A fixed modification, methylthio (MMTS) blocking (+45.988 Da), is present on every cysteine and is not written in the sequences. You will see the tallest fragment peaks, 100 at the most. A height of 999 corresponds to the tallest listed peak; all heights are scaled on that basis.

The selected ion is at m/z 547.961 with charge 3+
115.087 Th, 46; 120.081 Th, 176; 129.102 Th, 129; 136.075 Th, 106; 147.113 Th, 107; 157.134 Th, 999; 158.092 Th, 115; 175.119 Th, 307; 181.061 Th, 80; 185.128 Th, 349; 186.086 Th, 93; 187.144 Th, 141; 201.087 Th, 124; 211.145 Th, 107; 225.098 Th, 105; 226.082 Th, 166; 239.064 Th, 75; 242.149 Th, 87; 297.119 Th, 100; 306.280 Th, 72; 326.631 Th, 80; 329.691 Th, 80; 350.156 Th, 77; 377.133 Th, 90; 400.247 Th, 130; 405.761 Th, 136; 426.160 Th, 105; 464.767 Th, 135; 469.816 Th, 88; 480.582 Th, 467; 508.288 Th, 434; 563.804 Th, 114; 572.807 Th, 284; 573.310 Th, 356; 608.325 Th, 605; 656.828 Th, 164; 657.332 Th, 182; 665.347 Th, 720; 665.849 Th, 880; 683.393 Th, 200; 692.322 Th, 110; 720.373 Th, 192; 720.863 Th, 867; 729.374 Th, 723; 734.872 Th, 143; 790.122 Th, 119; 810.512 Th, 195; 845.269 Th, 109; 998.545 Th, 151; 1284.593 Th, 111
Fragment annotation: y1 at 175.119, y7++ at 400.247, y8++ at 464.767, y9++ at 508.288, y10++ at 572.807, y11++ at 608.325, y12++ at 665.347, y13++ at 729.374, b2 at 185.128, y1-NH3 at 158.092, y6-NH3 at 683.393, y9-NH3 at 998.545, y10-H2O++ at 563.804, y12-NH3++ at 656.828, y13-H2O++ at 720.373, y13-NH3++ at 720.863, a2 at 157.134, internal NA at 186.086, internal AE at 201.087, internal LQ at 242.149, y10++ iso1 at 573.310, y12-NH3++ iso1 at 657.332, y12++ iso1 at 665.849
Call: ALQNAESEVAALNRR (confidence 99%)
Elemental formula: C67H116N24O24
Explained intensity: 71%
Backbone bonds with an ion: 8 of 14
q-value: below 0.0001
Protein's organism: Diaphorina citri
Observed mass: 1640.861 Da
Residues whose order the peaks leave open: A1-L2, V9-R14

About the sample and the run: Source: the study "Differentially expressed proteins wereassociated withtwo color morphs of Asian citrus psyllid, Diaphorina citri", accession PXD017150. Sample source (organism): Diaphorina citri. The study compares protein profiles of blue and non-blue (gray and yellow) color morphs of the Asian citrus psyllid, which differ in flight capacity and in how efficiently they transmit the Huanglongbing-associated bacterium. It also asks how infection with that bacterium changes the abundance of immunity-related proteins in each morph. Enzyme used for proteolysis: trypsin. The instrument in this experiment was Q Exactive.